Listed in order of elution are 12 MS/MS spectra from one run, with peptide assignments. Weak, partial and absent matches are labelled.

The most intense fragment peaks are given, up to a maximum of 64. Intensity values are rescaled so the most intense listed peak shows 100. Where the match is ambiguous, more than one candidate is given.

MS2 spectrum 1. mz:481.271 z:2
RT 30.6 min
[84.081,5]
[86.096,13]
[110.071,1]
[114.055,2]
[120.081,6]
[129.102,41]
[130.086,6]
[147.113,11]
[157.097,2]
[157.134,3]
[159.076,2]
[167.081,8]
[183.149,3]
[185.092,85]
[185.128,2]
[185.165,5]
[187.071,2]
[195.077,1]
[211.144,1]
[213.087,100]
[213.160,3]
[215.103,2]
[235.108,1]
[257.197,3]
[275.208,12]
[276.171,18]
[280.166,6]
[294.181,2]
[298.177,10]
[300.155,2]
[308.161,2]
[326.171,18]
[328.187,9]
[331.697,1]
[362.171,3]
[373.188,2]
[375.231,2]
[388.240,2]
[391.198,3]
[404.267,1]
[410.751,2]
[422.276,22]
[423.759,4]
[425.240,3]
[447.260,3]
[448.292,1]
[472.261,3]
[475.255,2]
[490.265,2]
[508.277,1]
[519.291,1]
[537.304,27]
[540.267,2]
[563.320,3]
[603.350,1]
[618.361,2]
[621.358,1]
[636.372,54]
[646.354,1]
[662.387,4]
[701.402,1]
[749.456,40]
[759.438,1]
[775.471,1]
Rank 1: (+26.02)-DALVDFKK
Estimated probability: 80%
Measured neutral mass: 960.527 Da
Explained peaks:
y1 +K 147.113
y2 +K 275.208
y3 +F 422.276
y4 +D 537.304
y5 +V 636.372
y6 +L 749.456
y6++ 375.231
y7++ +A 410.751
b2 +(+26.02)-DA 213.087
b3 +L 326.171
b4 +V 425.240
b5 +D 540.267
y1-H2O 129.102
y1-NH3 130.086
y2-H2O 257.197
y3-H2O 404.267
y4-H2O 519.291
y5-H2O 618.361
b2-H2O 195.077
b3-H2O 308.161
a1 114.055
a2 185.092
a3 298.177
prec-H2O++ 472.261
internal AL-CO 157.134
internal AL 185.128
internal LV-CO 185.165
internal LV 213.160
internal VD 215.103
internal FK 276.171
internal LVD 328.187
internal VDF 362.171
internal DFK 391.198
internal LVDF 475.255
internal VDFK 490.265
Imm-K-NH3 84.081
Imm-L/I 86.096
Imm-F 120.081

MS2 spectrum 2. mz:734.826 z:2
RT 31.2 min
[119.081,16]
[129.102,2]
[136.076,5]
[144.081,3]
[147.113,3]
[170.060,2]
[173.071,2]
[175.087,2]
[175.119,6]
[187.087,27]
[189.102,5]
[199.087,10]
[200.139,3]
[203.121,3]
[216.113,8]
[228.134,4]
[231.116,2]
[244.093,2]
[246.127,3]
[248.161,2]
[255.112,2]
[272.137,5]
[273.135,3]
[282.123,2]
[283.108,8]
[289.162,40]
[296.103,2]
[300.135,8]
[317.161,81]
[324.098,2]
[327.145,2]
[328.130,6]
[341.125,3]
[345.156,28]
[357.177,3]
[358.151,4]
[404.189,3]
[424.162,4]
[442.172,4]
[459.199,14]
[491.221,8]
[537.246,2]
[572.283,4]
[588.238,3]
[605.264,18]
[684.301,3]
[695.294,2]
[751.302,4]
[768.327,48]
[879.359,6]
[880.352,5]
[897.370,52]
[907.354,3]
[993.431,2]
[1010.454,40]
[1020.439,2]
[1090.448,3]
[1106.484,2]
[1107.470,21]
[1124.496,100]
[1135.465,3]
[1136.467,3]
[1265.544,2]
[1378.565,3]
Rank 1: (+57.02)-TWNLEYNSDNR
Estimated probability: 35%
Measured neutral mass: 1467.637 Da
Explained peaks:
y1 +R 175.119
y2 +N 289.162
y3 +D 404.189
y4 +S 491.221
y5 +N 605.264
y6 +Y 768.327
y7 +E 897.370
y8 +L 1010.454
y9 +N 1124.496
b2 +(+57.02)-TW 345.156
b3 +N 459.199
b4 +L 572.283
y2-NH3 272.137
y5-NH3 588.238
y6-NH3 751.302
y7-H2O 879.359
y7-NH3 880.352
y8-NH3 993.431
y9-H2O 1106.484
y9-NH3 1107.470
b2-H2O 327.145
b3-NH3 442.172
b5-NH3 684.301
a2 317.161
internal NL-CO 200.139
internal NL 228.134
internal NLE 357.177
Imm-Y 136.076

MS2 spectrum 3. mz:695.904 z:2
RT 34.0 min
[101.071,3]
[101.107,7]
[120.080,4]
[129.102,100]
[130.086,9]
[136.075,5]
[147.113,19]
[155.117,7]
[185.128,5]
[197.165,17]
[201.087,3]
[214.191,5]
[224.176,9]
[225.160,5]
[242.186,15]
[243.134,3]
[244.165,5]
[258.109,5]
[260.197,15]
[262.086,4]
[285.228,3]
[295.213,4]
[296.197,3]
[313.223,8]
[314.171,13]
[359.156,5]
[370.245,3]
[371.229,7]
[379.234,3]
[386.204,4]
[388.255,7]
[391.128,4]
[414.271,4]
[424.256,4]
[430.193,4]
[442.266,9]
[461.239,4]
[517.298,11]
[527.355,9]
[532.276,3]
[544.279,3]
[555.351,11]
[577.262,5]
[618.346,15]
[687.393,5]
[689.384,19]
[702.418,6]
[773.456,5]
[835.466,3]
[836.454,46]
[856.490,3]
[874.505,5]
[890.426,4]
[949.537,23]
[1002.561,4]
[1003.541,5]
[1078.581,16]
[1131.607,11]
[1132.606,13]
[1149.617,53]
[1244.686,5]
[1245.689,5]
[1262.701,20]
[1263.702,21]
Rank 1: KLAEIFATQ(+0.98)QLK
Estimated probability: 98%
Formula: C64H107N15O19
Calculated mass: 1389.7868 Da
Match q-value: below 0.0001
Measured neutral mass: 1389.793 Da
Explained peaks:
y1 +K 147.113
y2 +L 260.197
y3 +Q 388.255
y4 +Q(+0.98) 517.298
y5 +T 618.346
y6 +A 689.384
y7 +F 836.454
y8 +I 949.537
y9 +E 1078.581
y10 +A 1149.617
y11 +L 1262.701
b2 +KL 242.186
b3 +A 313.223
b4 +E 442.266
b5 +I 555.351
b6 +F 702.418
b7 +A 773.456
b8 +T 874.505
b9 +Q(+0.98) 1003.541
b10 +Q 1131.607
b11 +L 1244.686
y1-H2O 129.102
y1-NH3 130.086
y3-H2O 370.245
y3-NH3 371.229
b2-H2O 224.176
b2-NH3 225.160
b3-H2O 295.213
b3-NH3 296.197
b4-H2O 424.256
b8-H2O 856.490
a1 101.107
a2 214.191
a3 285.228
a4 414.271
a5 527.355
prec-NH3++ 687.393
internal LA 185.128
internal AE 201.087
internal EI 243.134
internal Q(+0.98)Q 258.109
internal LAE 314.171
internal TQ(+0.98)Q 359.156
internal ATQ(+0.98)Q 430.193
internal AEIF 461.239
Imm-Q 101.071
Imm-F 120.080
b10 isotope 1132.606
b11 isotope 1245.689
y11 isotope 1263.702

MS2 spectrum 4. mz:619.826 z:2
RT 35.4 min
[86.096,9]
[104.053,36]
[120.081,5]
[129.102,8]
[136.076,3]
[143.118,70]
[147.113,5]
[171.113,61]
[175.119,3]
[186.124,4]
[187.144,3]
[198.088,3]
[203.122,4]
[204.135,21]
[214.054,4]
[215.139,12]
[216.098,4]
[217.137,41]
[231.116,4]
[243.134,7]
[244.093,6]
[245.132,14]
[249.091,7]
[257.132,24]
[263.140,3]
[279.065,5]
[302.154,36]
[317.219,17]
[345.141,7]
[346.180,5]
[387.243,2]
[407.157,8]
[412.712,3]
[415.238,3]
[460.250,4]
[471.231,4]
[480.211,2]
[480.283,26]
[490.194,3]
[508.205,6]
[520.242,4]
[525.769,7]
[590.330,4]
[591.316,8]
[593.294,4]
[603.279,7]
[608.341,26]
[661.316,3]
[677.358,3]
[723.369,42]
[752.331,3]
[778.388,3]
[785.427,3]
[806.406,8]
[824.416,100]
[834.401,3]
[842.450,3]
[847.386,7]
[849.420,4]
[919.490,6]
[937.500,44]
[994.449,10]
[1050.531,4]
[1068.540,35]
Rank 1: AVMLTN(+0.98)QYLGK
Estimated probability: 99%
Formula: C55H91N13O17S
Calculated mass: 1237.6377 Da
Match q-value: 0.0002
Measured neutral mass: 1237.637 Da
Explained peaks:
y1 +K 147.113
y2 +G 204.135
y3 +L 317.219
y4 +Y 480.283
y5 +Q 608.341
y6 +N(+0.98) 723.369
y7 +T 824.416
y7++ 412.712
y8 +L 937.500
y9 +M 1068.540
b2 +AV 171.113
b3 +M 302.154
b4 +L 415.238
y1-H2O 129.102
y2-H2O 186.124
y5-NH3 591.316
y7-H2O 806.406
y8-H2O 919.490
y8-H2O++ 460.250
y9-H2O 1050.531
y9-H2O++ 525.769
a2 143.118
a4 387.243
internal LT-CO 187.144
internal VM-CO 203.122
internal LT 215.139
internal N(+0.98)Q-CO 216.098
internal ML-CO 217.137
internal VM 231.116
internal N(+0.98)Q 244.093
internal ML 245.132
internal TN(+0.98)Q 345.141
internal MLT 346.180
internal N(+0.98)QY 407.157
internal TN(+0.98)QY 508.205
internal N(+0.98)QYL 520.242
Imm-L/I 86.096
Imm-M 104.053
Imm-Y 136.076

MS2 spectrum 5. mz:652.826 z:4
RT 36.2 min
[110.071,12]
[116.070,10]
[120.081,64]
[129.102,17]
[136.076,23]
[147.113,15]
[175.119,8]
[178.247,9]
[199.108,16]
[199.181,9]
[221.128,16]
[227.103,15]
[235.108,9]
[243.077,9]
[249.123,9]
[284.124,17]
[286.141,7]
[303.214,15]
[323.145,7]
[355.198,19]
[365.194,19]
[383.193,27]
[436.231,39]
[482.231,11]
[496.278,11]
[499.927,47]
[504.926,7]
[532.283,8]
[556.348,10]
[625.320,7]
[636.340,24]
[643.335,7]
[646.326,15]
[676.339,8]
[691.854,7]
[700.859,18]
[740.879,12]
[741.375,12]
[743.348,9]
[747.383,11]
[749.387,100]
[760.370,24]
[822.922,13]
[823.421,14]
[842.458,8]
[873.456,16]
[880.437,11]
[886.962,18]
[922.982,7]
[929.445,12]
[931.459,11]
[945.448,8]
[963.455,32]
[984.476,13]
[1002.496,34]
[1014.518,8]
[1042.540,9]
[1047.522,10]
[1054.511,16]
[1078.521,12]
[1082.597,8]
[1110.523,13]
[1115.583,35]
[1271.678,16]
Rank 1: LNHAPEATDFPEGIIELNNNDRK with an M+1 precursor
Estimated probability: 99%
Formula: C112H175N33O39
Calculated mass: 2606.2725 Da
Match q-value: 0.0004
Protein: Peptidase (CTM50_06560, A0A2D3NEK4)
Position in protein: 650-672
Measured neutral mass: 2607.275 Da (M+1 peak)
Explained peaks:
y1 +K 147.113
y2 +R 303.214
y4 +ND 532.283
y5 +N 646.326
y6 +N 760.370
y7 +L 873.456
y8 +E 1002.496
y9 +I 1115.583
b3 +LNH 365.194
b4 +A 436.231
y1-H2O 129.102
y6-NH3 743.348
y8-H2O 984.476
y13-H2O++ 747.383
y16-NH3++ 929.445
internal PEG 284.124
internal NHA 323.145
Imm-H 110.071
Imm-F 120.081

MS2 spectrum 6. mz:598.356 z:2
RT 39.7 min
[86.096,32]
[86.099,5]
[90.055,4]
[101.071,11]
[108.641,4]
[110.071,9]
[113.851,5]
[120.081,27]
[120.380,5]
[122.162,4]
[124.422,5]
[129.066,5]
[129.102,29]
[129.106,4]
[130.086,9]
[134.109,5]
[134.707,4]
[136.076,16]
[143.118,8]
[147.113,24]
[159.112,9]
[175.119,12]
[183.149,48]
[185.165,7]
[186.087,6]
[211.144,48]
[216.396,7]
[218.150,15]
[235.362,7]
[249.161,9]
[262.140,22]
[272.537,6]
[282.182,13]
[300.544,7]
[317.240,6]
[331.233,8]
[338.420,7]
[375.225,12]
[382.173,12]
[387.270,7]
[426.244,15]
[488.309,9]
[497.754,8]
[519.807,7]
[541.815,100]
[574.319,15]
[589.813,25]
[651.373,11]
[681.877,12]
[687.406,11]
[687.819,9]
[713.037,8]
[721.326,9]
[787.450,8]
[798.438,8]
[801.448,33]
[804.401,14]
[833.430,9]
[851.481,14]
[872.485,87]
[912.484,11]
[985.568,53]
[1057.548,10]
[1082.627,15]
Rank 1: LPLANINELAK
Estimated probability: 99%
Formula: C54H94N14O16
Calculated mass: 1194.6972 Da
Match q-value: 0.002
Measured neutral mass: 1194.697 Da
Explained peaks:
y1 +K 147.113
y2 +A 218.150
y3 +L 331.233
y5 +NE 574.319
y6 +I 687.406
y7 +N 801.448
y8 +A 872.485
y9 +L 985.568
y10 +P 1082.627
y10++ 541.815
b2 +LP 211.144
y1-H2O 129.102
y1-NH3 130.086
a2 183.149
internal AN 186.087
internal PLA 282.182
Imm-L/I 86.096

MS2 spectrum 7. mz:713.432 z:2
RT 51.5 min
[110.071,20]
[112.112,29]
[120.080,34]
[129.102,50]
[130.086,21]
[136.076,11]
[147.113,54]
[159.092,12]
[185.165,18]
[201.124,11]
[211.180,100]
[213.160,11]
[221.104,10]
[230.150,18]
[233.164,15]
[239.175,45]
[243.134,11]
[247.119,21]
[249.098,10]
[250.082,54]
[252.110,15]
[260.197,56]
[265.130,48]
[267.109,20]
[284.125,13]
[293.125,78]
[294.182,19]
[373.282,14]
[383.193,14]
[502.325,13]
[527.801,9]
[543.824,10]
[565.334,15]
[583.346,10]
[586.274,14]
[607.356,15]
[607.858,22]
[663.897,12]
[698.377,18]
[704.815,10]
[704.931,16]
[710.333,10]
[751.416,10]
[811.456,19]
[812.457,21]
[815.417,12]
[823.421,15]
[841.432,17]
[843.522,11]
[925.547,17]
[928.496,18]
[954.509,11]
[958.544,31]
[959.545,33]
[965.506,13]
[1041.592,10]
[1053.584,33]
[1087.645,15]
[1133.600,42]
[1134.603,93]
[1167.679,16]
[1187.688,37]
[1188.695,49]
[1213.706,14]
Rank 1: no peptide assigned
Measured neutral mass: 1424.849 Da

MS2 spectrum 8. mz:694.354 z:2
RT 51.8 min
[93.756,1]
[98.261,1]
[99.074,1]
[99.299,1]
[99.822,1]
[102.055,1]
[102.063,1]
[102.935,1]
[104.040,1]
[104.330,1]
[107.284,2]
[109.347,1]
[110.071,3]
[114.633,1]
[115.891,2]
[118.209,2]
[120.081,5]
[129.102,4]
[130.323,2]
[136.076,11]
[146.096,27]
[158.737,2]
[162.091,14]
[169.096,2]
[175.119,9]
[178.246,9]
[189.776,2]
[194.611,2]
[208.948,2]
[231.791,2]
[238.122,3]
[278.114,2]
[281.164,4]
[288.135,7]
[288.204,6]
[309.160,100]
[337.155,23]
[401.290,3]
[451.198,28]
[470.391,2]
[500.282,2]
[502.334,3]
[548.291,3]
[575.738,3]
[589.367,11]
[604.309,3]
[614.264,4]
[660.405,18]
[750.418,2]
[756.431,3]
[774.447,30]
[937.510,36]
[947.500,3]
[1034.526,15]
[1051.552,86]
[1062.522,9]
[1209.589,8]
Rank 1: (+26.02)-YFNYNASTILR
Estimated probability: 85%
Calculated mass: 1386.6932 Da
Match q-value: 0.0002
Measured neutral mass: 1386.693 Da
Explained peaks:
y1 +R 175.119
y2 +L 288.204
y3 +I 401.290
y4 +T 502.334
y5 +S 589.367
y6 +A 660.405
y7 +N 774.447
y8 +Y 937.510
y9 +N 1051.552
b2 +(+26.02)-YF 337.155
b3 +N 451.198
b4 +Y 614.264
y7-H2O 756.431
y9-NH3 1034.526
a1 162.091
a2 309.160
internal NY 278.114
Imm-F 120.081
Imm-Y 136.076

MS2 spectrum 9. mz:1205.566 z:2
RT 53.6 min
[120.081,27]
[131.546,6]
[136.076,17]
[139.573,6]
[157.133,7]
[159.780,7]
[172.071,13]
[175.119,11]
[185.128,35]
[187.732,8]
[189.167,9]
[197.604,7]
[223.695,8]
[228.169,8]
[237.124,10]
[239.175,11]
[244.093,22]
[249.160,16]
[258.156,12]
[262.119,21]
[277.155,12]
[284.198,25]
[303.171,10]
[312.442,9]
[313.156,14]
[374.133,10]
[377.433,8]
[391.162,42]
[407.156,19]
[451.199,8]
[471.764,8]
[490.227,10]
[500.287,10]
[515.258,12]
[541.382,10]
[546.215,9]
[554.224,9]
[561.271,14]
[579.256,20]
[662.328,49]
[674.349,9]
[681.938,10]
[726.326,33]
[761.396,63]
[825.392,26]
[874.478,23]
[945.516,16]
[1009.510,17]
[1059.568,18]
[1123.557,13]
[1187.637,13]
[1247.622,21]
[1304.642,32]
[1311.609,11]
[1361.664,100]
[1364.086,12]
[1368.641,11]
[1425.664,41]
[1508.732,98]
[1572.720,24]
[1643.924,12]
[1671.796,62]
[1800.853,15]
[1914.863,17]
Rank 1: IAVFN(+0.98)EYFGGGMNAIVFQEM(+15.99)R
Estimated probability: 50%
Not ruled out: IAVFNEYFGGGMNAIVFQEM(+15.99)R with an M+1 precursor, probability 35%
Either deamidation, or the instrument picked a heavier isotope.
Measured neutral mass: 2409.117 Da
Explained peaks (first sequence):
y1 +R 175.119
y3 +EM(+15.99) 451.199
y4 +Q 579.256
y5 +F 726.326
y6 +V 825.392
y8 +AI 1009.510
y9 +N 1123.557
y11 +GM 1311.609
y12 +G 1368.641
y13 +G 1425.664
y14 +F 1572.720
b2 +IA 185.128
b3 +V 284.198
y2-CH4SO 258.156
y4-CH4SO 515.258
y5-CH4SO 662.328
y6-CH4SO 761.396
y7-CH4SO 874.478
y8-CH4SO 945.516
y11-CH4SO 1247.622
y12-CH4SO 1304.642
y13-CH4SO 1361.664
y14-CH4SO 1508.732
y15-CH4SO 1671.796
a2 157.133
internal GGG 172.071
internal FGG 262.119
Imm-F 120.081
Imm-Y 136.076

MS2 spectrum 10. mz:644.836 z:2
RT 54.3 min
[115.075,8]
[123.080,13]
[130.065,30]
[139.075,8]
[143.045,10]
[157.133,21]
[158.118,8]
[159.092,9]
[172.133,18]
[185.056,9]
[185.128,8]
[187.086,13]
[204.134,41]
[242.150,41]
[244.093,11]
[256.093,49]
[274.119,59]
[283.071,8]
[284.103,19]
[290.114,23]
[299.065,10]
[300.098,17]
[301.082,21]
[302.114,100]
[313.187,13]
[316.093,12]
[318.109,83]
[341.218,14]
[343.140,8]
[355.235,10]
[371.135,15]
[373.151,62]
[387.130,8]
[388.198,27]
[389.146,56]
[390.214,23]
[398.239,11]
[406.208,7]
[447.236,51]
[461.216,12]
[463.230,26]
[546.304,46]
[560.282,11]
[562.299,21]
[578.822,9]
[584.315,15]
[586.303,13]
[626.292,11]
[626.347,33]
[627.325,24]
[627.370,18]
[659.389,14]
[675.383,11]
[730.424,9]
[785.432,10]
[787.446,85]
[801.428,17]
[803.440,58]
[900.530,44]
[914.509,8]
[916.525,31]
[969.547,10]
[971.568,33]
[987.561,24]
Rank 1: DW(+15.99)AIGAIVGWGK
Estimated probability: 70%
Measured neutral mass: 1287.657 Da
Explained peaks:
y2 +GK 204.134
y3 +W 390.214
y4 +G 447.236
y5 +V 546.304
y6 +I 659.389
y7 +A 730.424
y8 +G 787.446
y9 +I 900.530
y10 +A 971.568
b2 +DW(+15.99) 318.109
b3 +A 389.146
b2-H2O 300.098
b3-H2O 371.135
a2 290.114
internal AIG 242.150
internal AIGA 313.187
internal GAIV 341.218
internal IGAI 355.235
Imm-W 159.092

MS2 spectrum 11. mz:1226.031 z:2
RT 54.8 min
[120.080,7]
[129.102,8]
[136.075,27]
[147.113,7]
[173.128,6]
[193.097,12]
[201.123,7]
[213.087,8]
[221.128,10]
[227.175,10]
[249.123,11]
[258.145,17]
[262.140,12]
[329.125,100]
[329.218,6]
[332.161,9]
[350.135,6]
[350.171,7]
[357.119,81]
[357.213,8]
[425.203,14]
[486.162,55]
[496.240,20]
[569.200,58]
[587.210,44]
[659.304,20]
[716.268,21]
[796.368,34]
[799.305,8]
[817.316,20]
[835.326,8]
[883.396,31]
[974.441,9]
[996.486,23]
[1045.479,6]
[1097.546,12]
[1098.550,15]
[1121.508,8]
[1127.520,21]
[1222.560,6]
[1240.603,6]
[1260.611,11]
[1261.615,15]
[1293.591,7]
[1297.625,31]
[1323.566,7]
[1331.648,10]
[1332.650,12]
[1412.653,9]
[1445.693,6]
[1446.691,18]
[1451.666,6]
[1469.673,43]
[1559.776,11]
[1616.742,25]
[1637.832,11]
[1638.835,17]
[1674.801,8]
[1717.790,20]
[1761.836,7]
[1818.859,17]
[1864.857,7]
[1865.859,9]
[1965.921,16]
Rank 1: GGGYETFTFGDGLMLSHYAYDK, carrying a sodium ion in place of a proton (+21.982 Da) at an undetermined site
Estimated probability: 90%
Measured neutral mass: 2450.047 Da
Explained peaks:
y1 +K 147.113
y2 +D 262.140
y3 +Y 425.203
y4 +A 496.240
y5 +Y 659.304
y6 +H 796.368
y7 +S 883.396
y8 +L 996.486
y9 +M 1127.520
y10 +L 1240.603
y11 +G 1297.625
y12 +D 1412.653
y13 +G 1469.673
y14 +F 1616.742
y15 +T 1717.790
y16 +F 1864.857
y17 +T 1965.921
b5 486.162
b6 +T 587.210
b8 +FT 835.326
y1-H2O 129.102
y13-H2O 1451.666
b6-H2O 569.200
b7-H2O 716.268
b8-H2O 817.316
internal LS-CO 173.128
internal LS 201.123
internal TF-CO 221.128
internal TF 249.123
internal TFT-H2O 332.161
internal AYD 350.135
internal TFT 350.171
Imm-F 120.080
Imm-Y 136.075
y16 isotope 1865.859

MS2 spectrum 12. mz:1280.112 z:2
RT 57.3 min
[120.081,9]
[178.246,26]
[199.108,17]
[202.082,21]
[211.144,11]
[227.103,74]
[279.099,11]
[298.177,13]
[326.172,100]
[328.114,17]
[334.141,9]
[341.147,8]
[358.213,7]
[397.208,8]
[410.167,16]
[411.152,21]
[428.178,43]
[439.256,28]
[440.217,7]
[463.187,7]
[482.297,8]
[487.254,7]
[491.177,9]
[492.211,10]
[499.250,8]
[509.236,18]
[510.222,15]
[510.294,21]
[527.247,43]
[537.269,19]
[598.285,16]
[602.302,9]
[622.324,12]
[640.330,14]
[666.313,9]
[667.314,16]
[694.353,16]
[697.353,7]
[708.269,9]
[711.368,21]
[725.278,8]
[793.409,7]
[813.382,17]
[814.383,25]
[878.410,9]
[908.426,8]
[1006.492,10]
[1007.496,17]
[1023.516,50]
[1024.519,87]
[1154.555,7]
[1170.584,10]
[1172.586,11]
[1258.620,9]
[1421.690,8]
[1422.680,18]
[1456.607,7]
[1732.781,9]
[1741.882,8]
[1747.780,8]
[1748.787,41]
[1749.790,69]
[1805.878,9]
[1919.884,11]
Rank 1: SNPEVIAVPDDYSFPLFEDFEK with an M+1 precursor
Estimated probability: 90%
Formula: C119H168N24O39
Calculated mass: 2557.1901 Da
Measured neutral mass: 2558.209 Da (M+1 peak)
Explained peaks:
y14 1748.787
b2 +SN 202.082
b4 +PE 428.178
b5 +V 527.247
b6 +I 640.330
b7 +A 711.368
y8-H2O 1006.492
y9-NH3 1154.555
b4-H2O 410.167
b4-NH3 411.152
b5-H2O 509.236
b5-NH3 510.222
b6-H2O 622.324
b8-NH3 793.409
a5 499.250
internal PEV 326.172
internal PDD 328.114
internal NPE 341.147
internal FPL 358.213
internal PEVI 439.256
internal NPEV 440.217
internal PLFE 487.254
internal PDDY 491.177
internal PEVIA 510.294
internal PDDYSF 725.278
Imm-F 120.081
y8-H2O isotope 1007.496
y14 isotope 1749.790

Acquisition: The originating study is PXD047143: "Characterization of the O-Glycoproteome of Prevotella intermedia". organism=Prevotella intermedia ATCC 25611 = DSM 20706. Experimental condition: strain: ATCC 25611. Peptides were produced with trypsin as the protease. Which instrument? Orbitrap Fusion Lumos.